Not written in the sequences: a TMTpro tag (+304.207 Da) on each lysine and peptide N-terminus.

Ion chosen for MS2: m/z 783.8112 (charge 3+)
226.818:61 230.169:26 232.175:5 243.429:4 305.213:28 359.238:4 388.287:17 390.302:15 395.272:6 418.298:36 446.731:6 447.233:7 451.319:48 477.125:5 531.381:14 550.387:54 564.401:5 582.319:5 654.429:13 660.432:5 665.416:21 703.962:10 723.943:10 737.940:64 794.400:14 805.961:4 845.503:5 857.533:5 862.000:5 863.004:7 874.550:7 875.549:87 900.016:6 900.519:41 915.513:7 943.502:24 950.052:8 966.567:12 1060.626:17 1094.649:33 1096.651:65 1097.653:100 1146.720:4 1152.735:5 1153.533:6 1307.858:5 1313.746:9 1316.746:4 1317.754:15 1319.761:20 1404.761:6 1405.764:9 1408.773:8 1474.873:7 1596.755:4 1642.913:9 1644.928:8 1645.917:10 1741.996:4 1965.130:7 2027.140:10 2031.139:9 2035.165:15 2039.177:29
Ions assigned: 305.213 [whole tag], 390.302 [a1+], 418.298 [b1+], 451.319 [y1+], 531.381 [b2+], 550.387 [y2+], 654.429 [y6++], 665.416 [y3+], 703.962 [y7++], 737.940 [b8++], 845.503 [y10++], 857.533 [y5-H2O+], 875.549 [y5+], 900.519 [b11++], 915.513 [a6+], 943.502 [b6+], 950.052 [b12++], 966.567 [y12++], 1307.858 [y6+], 1474.873 [b8+]
ID: ILEN[Ammonia-loss]GEVKPLDVK
Probability: 0.70

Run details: Proteins were proteolysed with trypsin. The instrument in this experiment was Orbitrap Fusion Lumos.